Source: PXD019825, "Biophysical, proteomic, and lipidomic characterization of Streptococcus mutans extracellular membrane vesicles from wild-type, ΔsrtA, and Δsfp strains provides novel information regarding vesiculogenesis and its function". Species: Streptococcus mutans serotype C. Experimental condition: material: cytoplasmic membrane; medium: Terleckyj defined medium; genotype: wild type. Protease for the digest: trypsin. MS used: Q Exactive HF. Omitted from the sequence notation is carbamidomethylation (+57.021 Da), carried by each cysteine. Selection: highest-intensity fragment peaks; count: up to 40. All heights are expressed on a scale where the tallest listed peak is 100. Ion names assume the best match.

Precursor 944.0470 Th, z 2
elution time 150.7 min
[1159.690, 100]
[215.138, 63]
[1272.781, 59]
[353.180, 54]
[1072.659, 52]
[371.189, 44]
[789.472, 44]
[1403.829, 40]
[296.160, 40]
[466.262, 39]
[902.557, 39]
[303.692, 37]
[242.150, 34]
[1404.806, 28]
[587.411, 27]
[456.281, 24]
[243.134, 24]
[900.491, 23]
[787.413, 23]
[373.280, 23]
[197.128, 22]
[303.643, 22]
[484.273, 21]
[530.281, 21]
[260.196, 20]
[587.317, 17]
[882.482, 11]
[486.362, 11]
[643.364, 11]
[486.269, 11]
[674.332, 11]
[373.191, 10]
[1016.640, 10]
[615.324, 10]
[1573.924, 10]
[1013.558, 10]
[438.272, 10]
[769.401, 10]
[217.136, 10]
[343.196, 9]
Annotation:
y2+	260.196
y3+	373.280
y4+	486.362
y5+	587.411
y7+	789.472
y8+	902.557
y10+	1072.659
y11+	1159.690
y12+	1272.781
y13+	1403.829
y15+	1573.924
b2+	243.134
b4+	371.189
b5+	484.273
b6+	615.324
b3-H2O+	296.160
b4-H2O+	353.180
b5-H2O+	466.262
a2+	215.138
a4+	343.196
a5+	456.281
a6+	587.317
int IAG	242.150
int AGLM	373.191
Best match: EIAGLMLSGLISDTLLLK
Probability correct: 0.99
Modifications: none; Formula: C85H151N19O26S; Monoisotopic mass: 1886.0798 Da; Mass error: -0.2 ppm; Backbone bonds with an ion: 13 of 17; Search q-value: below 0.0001; Protein match: Inorganic pyrophosphatase (ppaC, A0A068AWD7); Position in protein: 46-63; Species: Streptococcus mutans